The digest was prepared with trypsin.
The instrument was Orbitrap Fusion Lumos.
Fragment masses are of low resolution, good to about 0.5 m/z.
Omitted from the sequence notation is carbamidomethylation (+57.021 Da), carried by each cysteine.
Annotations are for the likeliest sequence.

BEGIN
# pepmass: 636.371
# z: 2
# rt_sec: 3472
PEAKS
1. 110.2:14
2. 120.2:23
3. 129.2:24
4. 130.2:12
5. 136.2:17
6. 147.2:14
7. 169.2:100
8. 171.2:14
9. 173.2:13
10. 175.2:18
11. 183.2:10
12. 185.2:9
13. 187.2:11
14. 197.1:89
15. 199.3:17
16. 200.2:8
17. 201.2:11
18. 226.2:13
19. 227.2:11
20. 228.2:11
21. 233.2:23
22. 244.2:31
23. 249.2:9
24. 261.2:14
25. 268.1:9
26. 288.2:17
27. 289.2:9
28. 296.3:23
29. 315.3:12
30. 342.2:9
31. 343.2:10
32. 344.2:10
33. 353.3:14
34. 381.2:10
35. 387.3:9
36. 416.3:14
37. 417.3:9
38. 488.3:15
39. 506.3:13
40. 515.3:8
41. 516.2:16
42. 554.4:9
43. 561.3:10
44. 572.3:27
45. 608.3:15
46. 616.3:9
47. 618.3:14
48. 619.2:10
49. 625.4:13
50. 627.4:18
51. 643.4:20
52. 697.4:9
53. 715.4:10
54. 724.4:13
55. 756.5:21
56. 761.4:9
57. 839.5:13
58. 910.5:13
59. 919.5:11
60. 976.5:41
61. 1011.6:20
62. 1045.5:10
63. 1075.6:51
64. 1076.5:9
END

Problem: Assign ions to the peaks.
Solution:
129.2,y(1)-H2O
136.2,Y immonium
147.2,y(1)
169.2,a(2)
197.1,b(2)
226.2,y(2)-H2O
244.2,y(2)
268.1,a(3)
296.3,b(3)
315.3,y(3)
353.3,b(4)
416.3,y(4)
488.3,a(5)
515.3,y(5)
516.2,b(5)
554.4,y(6)-H2O
572.3,y(6)
625.4,y(7)-H2O
627.4,precursor-H2O^2+
643.4,y(7)
756.5,y(8)
919.5,y(9)
976.5,y(10)
1075.6,y(11)
1076.5,y(11) isotope

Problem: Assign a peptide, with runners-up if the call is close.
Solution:
#1 PVVGYIAGVTAPK [secure]

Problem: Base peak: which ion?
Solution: The peak at m/z 169.2 belongs to a(2), i.e. the first 2 residues (PV), charge 1+, minus CO.

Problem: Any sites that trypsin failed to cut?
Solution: Count: 0.

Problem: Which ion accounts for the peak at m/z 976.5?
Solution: mz=976.5; ion=y(10); description=the last 10 residues (GYIAGVTAPK), charge 1+